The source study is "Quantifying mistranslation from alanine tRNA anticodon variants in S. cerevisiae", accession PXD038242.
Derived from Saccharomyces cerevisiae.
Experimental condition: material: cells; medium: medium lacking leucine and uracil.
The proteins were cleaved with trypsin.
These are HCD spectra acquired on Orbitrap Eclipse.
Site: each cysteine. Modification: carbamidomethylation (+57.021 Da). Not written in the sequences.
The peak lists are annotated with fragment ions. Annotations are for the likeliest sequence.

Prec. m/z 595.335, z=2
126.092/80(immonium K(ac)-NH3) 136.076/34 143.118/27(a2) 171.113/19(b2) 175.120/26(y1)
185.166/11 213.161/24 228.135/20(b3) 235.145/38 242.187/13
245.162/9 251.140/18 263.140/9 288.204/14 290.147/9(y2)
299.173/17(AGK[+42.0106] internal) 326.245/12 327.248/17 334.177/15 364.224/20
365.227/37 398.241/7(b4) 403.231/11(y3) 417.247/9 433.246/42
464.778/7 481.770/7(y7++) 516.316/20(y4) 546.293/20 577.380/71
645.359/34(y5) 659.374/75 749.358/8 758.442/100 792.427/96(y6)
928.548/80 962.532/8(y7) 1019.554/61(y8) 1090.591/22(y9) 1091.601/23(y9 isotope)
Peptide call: VAGK[+42.0106]FELLDR
Reliability: near certain, 99%
Not ruled out: none found
Cleavages seen: 9 of 9; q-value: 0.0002; Order not shown by the fragments: none